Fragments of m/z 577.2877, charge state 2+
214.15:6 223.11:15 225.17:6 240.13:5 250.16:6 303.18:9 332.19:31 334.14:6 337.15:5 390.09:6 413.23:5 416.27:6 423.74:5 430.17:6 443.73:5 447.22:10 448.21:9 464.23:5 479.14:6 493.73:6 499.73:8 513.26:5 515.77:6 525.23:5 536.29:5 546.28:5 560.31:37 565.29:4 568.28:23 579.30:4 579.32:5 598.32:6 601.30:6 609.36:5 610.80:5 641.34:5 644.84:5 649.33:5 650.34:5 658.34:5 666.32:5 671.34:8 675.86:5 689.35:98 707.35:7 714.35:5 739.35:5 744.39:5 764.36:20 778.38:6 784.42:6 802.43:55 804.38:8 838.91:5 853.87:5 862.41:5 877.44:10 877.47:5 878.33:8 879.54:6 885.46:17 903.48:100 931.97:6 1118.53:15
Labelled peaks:
223.11  a2
332.19  y3
334.14  b3-H2O
443.73  y8-NH3++
447.22  y4
560.31  y5
568.28  precursor-H2O++
671.34  y6-H2O
689.35  y6
784.42  y7-H2O
802.43  y7
804.38  b7-H2O
885.46  y8-H2O
903.48  y8
Peptide call: SYTLELDGQK
Certainty: 0.99
Other candidates: nothing close
Modifications: none
Intensity explained: 58%
Neutral mass: 1152.561 Da

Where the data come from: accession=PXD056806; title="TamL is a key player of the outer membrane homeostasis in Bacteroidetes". Species: Flavobacterium johnsoniae. Conditions of this sample: medium: CYE medium. The peptides come from proteins digested with trypsin. The instrument in this experiment was timsTOF Pro.